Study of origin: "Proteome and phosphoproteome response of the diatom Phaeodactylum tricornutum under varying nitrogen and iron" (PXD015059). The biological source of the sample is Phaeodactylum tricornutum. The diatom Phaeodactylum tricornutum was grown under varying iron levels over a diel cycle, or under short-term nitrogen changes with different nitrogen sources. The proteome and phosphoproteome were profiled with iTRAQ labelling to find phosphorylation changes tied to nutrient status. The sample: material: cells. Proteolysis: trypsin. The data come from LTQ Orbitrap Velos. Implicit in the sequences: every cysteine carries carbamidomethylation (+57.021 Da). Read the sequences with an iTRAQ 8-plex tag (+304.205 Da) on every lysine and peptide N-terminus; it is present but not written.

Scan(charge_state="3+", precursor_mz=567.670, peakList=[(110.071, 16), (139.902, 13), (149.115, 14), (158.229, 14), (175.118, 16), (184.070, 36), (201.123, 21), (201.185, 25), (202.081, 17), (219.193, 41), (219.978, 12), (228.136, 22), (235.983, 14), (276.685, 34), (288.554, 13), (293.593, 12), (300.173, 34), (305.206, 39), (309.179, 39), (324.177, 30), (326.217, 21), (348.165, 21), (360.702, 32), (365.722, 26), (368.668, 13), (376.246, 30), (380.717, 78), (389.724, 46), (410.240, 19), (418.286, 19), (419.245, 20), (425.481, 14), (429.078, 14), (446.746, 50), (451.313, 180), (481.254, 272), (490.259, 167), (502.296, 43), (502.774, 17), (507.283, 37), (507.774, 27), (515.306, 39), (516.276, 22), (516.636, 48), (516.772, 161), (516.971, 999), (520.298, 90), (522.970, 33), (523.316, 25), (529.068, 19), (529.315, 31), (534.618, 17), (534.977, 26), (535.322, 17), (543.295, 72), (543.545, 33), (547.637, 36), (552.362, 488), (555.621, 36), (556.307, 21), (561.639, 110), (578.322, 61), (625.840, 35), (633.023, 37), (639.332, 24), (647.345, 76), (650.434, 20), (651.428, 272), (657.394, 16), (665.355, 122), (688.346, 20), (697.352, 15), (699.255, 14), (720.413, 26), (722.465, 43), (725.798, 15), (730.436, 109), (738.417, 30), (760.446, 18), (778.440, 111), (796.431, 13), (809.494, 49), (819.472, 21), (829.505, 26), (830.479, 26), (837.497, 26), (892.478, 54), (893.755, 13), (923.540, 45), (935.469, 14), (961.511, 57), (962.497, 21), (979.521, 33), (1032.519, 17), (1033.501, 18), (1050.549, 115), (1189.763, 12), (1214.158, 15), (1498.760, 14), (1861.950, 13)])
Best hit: AMASINSAVTK
Confidence: 0.90
Mods: only the fixed ones; Calculated monoisotopic mass: 1699.9752 Da; Share of listed intensity explained: 33%; Cleavages seen: 10 of 10; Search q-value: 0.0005; Taxon: Phaeodactylum tricornutum; Neutral mass: 1699.988 Da; Residues whose order the peaks leave open: none
Peaks accounted for: 276.69 y2++ | 326.22 y3++ | 376.25 b1 | 451.31 y1 | 507.28 b2 | 552.36 y2 | 578.32 b3 | 647.35 b4-H2O | 651.43 y3 | 665.36 b4 | 722.47 y4 | 778.44 b5 | 809.49 y5 | 892.48 b6 | 923.54 y6 | 961.51 b7-H2O | 962.50 b7-NH3 | 979.52 b7 | 1050.55 b8